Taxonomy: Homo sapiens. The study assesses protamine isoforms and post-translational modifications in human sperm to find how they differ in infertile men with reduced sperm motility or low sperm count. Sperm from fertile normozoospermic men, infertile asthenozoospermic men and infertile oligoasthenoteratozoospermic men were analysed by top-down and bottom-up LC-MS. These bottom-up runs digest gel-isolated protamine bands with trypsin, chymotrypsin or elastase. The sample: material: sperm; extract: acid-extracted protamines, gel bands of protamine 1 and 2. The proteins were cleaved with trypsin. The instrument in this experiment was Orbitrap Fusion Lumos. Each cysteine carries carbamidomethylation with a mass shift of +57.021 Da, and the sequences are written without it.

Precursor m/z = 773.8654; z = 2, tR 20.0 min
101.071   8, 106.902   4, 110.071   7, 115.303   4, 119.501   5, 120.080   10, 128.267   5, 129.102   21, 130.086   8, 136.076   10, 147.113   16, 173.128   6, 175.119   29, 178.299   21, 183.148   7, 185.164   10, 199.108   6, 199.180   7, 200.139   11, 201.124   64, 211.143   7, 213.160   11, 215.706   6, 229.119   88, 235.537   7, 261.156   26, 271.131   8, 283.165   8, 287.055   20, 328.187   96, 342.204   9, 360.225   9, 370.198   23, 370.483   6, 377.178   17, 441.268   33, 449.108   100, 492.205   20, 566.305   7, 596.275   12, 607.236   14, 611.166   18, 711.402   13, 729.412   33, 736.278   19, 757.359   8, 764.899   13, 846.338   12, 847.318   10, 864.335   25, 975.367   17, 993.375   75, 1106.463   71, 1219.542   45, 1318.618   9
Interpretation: DIVIIEQEDDSDR, firm
Monoisotopic mass: 1545.7158 Da; Cleavages seen: 10 of 12; Source protein: Semenogelin-1 (SEMG1, P04279); Protein positions: 435-447; Precursor neutral mass: 1545.716 Da; Order not shown by the fragments: D1-I2, S11-D12
Explained peaks: 101.071 is immonium Q, 175.119 is y1+, 185.164 is int IV-CO, 201.124 is a2+, 213.160 is int IV, 229.119 is b2+, 328.187 is b3+, 377.178 is y3+, 441.268 is b4+, 492.205 is y4+, 607.236 is y5+, 736.278 is y6+, 864.335 is y7+, 975.367 is y8-H2O+, 993.375 is y8+, 1106.463 is y9+, 1219.542 is y10+, 1318.618 is y11+